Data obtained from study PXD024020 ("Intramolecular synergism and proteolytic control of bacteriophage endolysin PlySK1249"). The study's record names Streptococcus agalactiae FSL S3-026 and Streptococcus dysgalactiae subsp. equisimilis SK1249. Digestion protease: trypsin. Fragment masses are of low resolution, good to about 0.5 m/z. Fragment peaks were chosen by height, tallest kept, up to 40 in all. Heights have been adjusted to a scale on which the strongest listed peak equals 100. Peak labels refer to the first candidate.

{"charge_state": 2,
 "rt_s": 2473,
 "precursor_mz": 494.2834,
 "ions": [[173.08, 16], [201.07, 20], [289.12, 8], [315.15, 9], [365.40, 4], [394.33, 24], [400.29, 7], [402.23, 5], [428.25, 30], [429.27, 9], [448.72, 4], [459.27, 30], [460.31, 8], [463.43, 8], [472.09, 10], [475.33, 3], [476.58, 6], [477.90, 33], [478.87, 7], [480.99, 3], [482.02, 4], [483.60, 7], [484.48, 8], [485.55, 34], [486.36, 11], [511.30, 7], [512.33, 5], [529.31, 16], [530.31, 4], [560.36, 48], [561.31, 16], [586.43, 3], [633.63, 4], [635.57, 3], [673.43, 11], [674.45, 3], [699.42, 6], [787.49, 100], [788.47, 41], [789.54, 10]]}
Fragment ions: 289.12 y(2)+ +NR | 402.23 y(3)+ +I | 459.27 y(4)+ +G | 560.36 y(5)+ +T | 673.43 y(6)+ +I | 787.49 y(7)+ +N | 394.33 y(7)++ | 201.07 b(2)+ +TV | 315.15 b(3)+ +N | 428.25 b(4)+ +I | 529.31 b(5)+ +T | 586.43 b(6)+ +G | 699.42 b(7)+ +I | 511.30 b(5)-H2O+ | 173.08 a(2)+ | 400.29 a(4)+ | 485.55 p-H2O++ | 429.27 b(4)+ 13C | 460.31 y(4)+ 13C | 530.31 b(5)+ 13C | 561.31 y(5)+ 13C | 674.45 y(6)+ 13C | 788.47 y(7)+ 13C
Call: TVNITGINR (confidence 0.99)
Molecular formula: C41H74N14O14 | Calculated mass: 986.5509 Da | Matched intensity: 78% | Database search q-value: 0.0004